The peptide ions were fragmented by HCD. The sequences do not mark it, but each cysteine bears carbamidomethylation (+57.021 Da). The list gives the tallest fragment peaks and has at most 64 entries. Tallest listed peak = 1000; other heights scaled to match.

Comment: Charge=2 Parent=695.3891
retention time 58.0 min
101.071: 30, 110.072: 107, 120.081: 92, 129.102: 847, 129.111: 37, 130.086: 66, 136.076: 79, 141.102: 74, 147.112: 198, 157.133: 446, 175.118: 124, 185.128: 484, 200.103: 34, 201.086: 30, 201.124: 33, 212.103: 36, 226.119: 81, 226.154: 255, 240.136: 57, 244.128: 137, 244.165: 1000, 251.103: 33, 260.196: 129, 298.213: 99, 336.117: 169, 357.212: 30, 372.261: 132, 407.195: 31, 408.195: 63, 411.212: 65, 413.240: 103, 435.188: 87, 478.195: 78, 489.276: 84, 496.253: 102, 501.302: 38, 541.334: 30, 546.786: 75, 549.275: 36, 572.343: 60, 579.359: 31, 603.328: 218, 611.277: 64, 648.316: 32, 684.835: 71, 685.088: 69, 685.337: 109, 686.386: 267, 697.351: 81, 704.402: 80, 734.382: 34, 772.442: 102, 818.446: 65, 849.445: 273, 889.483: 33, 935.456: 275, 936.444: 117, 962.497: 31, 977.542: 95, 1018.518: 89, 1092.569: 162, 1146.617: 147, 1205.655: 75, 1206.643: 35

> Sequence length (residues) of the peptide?
It contains 12 residues.

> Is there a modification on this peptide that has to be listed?
None.

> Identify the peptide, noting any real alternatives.
ALLDKYNAEKPK (almost certain, 99%)

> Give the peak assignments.
147.112 (y1), 244.165 (y2), 372.261 (y3), 501.302 (y4), 572.343 (y5), 686.386 (y6), 849.445 (y7), 977.542 (y8), 489.276 (y8++), 1092.569 (y9), 546.786 (y9++), 1205.655 (y10), 603.328 (y10++), 185.128 (b2), 298.213 (b3), 413.240 (b4), 541.334 (b5), 704.402 (b6), 818.446 (b7), 889.483 (b8), 1018.518 (b9), 1146.617 (b10), 129.102 (y1-H2O), 130.086 (y1-NH3), 226.154 (y2-H2O), 157.133 (a2), 201.086 (int AE), 244.128 (int DK), 357.212 (int LDK), 407.195 (int DKY), 478.195 (int YNAE), 136.076 (imm(Y))

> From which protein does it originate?
Catalase (CAT, P04040), residues 495 to 506.

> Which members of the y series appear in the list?
y1, y2, y3, y4, y5, y6, y7, y8, y9 and y10.

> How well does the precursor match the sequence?
The calculated m/z is 695.3905, so the error is -2.0 ppm.